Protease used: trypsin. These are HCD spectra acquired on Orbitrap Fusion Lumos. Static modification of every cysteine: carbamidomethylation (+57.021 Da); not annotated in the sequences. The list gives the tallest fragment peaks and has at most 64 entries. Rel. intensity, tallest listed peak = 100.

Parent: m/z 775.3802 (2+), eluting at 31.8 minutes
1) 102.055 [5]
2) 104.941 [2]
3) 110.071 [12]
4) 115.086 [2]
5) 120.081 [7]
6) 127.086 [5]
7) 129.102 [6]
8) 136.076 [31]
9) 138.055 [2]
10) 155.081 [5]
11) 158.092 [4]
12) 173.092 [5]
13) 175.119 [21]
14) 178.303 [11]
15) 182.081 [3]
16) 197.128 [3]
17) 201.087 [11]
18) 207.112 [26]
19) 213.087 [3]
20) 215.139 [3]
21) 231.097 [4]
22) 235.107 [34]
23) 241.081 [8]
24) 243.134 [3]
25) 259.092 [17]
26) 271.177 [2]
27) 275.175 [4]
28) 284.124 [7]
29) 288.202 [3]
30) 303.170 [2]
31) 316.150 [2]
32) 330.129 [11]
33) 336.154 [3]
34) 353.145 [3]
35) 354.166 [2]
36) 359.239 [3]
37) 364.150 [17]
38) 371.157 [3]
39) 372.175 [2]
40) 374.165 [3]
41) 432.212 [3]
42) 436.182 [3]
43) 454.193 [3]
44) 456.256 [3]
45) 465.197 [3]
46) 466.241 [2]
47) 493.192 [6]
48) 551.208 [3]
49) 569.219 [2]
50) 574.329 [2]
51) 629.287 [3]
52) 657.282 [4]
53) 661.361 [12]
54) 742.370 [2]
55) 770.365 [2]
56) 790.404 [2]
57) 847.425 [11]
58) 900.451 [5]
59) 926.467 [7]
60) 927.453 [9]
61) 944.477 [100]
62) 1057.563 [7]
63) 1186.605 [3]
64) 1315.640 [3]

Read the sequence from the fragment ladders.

From precursor m/z 775.3802 and charge 2+, the neutral mass comes to 1548.746 Da.

y-ion series, C-terminus onward, starting at 19.018 (water plus a proton):
y1 175.119: +156.101 = R
y2 288.202: +113.083 = L/I
y3 359.239: +71.037 = A
y5 574.329: +215.090 = perhaps N + T, or Q + S (order unknown)
y6 661.361: +87.032 = S
y7 790.404: +129.043 = E
y8 847.425: +57.021 = G
y9 944.477: +97.052 = P
y10 1057.563: +113.086 = L/I
y11 1186.605: +129.042 = E
y12 1315.640: +129.035 = E
End of the y ladder to MH+: 234.11 = perhaps A + Y, or F + S, or H + P (order unknown)

Start at 1.007 (a proton) and follow the b series from the N-terminus:
b2 235.107: +234.100 = perhaps A + Y, or F + S, or H + P (order unknown)
b3 364.150: +129.043 = E
b4 493.192: +129.042 = E

Putting the steps together: <234.100>EELPGES<215.090>ALR. This is not a full sequence. Any L could be I.

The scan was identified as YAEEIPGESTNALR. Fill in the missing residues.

234.100 Da is YA, whose residues add up to 234.100.
215.090 Da is TN, whose residues add up to 215.091.
The peptide's calculated mass is 1548.742 Da.

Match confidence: confident, 99%
Peak annotations: 944.477 (y9); 235.107 (b2); 136.076 (Y immonium); 207.112 (a2); 175.119 (y1); 364.150 (b3); 259.092 (internal EE); 661.361 (y6); 330.129 (internal AEE); 847.425 (y8); 201.087 (internal AE); 927.453 (y9-NH3); 241.081 (internal EE-H2O); 1057.563 (y10); 284.124 (internal PGE); 926.467 (y9-H2O); 493.192 (b4); 155.081 (internal PG); 102.055 (E immonium); 127.086 (internal PG-CO); 173.092 (internal AE-CO); 231.097 (internal EE-CO); 158.092 (y1-NH3); 1186.605 (y11); 336.154 (a3); 243.134 (internal EI); 215.139 (internal EI-CO); 465.197 (a4); 359.239 (y3); 371.157 (internal PGES); 456.256 (y4-NH3); 288.202 (y2); 374.165 (internal STNA); 1315.640 (y12); 574.329 (y5); 790.404 (y7); 372.175 (internal EEI); 271.177 (y2-NH3); 354.166 (internal EEI-H2O)